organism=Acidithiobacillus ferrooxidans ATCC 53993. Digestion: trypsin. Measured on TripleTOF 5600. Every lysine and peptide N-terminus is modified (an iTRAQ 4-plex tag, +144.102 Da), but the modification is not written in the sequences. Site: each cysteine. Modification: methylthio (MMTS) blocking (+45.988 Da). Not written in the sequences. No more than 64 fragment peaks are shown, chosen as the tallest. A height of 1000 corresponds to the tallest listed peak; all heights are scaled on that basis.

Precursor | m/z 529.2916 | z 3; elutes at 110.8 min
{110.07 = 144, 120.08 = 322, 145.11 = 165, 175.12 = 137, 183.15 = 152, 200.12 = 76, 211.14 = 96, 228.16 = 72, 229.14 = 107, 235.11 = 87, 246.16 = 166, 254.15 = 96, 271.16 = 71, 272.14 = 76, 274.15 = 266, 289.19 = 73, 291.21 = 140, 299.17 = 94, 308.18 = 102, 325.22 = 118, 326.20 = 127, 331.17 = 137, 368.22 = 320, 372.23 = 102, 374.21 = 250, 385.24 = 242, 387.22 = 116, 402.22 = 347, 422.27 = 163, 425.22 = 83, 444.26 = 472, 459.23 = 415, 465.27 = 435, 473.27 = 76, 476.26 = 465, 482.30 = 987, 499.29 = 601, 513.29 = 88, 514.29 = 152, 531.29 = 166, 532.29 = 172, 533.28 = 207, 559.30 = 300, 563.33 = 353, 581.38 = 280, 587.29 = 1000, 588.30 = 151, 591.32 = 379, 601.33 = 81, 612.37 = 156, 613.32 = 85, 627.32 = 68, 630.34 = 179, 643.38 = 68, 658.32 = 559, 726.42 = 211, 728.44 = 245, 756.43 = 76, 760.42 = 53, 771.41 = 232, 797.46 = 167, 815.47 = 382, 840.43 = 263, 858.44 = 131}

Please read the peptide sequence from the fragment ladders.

The precursor ion (m/z 529.2916, charge 3+) has a neutral mass of 1584.853 Da.

y series, C-terminal residue first, counted from water plus a proton (19.018):
y1 175.12: +156.10 = R
y 482.30: +307.18 = a stretch of undetermined residues
y 581.38: +99.08 = V
y 728.44: +147.06 = F
y 815.47: +87.03 = S
Going from the last y ion to the whole peptide (MH+): 770.39 = a stretch of undetermined residues

b ions read from the N-terminal end; the starting point is a proton (1.007):
b1 274.15: +273.14 = E with the terminal +144.10
b2 331.17: +57.02 = G
b 459.23: +128.06 = a gap (could be Q, or A + G, in either order)
b 587.29: +128.06 = Q
b 658.32: +71.03 = A
b 771.41: +113.09 = L/I
b 858.44: +87.03 = S

That gives EG[128.06]QALSFV[307.18]R; these steps do not settle the rest. L is written for L/I.

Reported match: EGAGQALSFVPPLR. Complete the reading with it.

128.06 Da is AG, whose residues add up to 128.059.
307.18 Da is PPL, whose residues add up to 307.190.
Total: 1584.875 Da calculated, 1584.853 Da from the precursor.

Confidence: 99%
Labelled peaks:
  175.12 y1
  482.30 y4
  581.38 y5
  728.44 y6
  815.47 y7
  274.15 b1
  331.17 b2
  459.23 b4
  587.29 b5
  658.32 b6
  771.41 b7
  858.44 b8
  368.22 y3-NH3
  465.27 y4-NH3
  797.46 y7-H2O
  840.43 b8-H2O
  374.21 a3
  235.11 SF internal
  120.08 imm(F)
  145.11 tag ion